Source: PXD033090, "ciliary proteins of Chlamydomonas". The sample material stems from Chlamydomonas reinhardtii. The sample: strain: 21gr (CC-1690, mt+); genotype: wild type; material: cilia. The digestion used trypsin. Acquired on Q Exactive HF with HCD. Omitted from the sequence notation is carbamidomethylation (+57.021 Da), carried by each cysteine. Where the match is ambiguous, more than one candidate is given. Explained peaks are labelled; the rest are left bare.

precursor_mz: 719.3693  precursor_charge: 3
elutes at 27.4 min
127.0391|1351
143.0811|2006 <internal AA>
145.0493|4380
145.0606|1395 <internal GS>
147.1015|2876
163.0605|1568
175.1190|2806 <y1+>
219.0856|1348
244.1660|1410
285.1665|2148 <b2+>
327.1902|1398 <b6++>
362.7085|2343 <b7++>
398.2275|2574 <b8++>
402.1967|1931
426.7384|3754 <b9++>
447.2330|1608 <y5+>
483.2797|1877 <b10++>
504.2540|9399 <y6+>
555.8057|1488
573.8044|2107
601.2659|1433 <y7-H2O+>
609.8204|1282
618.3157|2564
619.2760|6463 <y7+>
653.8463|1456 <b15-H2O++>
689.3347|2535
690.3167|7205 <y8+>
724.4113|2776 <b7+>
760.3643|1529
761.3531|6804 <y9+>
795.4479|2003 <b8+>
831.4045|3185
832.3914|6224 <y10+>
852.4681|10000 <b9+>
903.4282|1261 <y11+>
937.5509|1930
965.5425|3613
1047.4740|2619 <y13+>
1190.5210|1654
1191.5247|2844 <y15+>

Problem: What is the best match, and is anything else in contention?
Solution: QRPVTAAAGIGSGSAAAAN[Deamidated]GGASGR
ID confidence: 99%

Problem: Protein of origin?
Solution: Uncharacterized protein (CHLRE_01g022750v5, A0A2K3E663), residues 2129 to 2153.